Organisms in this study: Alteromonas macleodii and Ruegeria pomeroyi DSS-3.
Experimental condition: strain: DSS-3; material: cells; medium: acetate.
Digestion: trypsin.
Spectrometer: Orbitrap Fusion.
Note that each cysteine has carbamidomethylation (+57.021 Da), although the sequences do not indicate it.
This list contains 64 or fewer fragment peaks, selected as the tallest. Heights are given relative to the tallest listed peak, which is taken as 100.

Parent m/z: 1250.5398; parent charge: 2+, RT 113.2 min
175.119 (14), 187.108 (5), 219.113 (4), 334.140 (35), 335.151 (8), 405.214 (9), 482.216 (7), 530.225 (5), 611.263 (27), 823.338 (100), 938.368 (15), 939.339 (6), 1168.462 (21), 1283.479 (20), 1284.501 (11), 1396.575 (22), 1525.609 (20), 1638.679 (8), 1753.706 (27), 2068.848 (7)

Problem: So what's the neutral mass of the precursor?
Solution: Mass (neutral) 2499.065 Da, computed as (m/z − 1.00728) × 2.

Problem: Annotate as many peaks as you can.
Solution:
y1	175.12
y2	335.15
y3	482.22
y4	611.26
y6	823.34
y7	938.37
y9	1168.46
y10	1283.48
y11	1396.58
y12	1525.61
y13	1638.68
y14	1753.71
b2	219.11
b3	334.14
b5-NH3	530.23

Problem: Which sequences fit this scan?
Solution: FADVNSIDIELDTEDPDEFCR - 0.99